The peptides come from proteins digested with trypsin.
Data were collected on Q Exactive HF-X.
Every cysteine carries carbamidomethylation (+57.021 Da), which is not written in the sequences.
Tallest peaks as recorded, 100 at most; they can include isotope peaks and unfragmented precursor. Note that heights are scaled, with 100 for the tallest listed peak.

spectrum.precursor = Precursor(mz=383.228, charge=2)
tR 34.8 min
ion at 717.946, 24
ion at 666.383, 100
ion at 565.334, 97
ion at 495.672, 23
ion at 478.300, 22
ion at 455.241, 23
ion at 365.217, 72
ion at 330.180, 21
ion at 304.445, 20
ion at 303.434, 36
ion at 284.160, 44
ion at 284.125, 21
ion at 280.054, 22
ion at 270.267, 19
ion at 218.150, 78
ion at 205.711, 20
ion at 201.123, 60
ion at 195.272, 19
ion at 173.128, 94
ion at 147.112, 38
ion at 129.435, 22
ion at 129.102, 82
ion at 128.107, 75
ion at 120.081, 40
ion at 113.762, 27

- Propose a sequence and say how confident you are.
  VTSLFAK
Estimated probability: 99%

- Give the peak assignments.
  120.081 imm(F) | 129.102 y1-H2O | 147.112 y1 | 173.128 a2 | 201.123 b2 | 218.150 y2 | 365.217 y3 | 478.300 y4 | 565.334 y5 | 666.383 y6

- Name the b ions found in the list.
  b2.

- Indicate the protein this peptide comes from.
  Hemoglobin fetal subunit beta (P02081, Bos taurus), residues 10 to 16.

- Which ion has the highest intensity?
  The identity of the m/z 666.383 peak is y6: the last 6 residues (TSLFAK), charge 1+.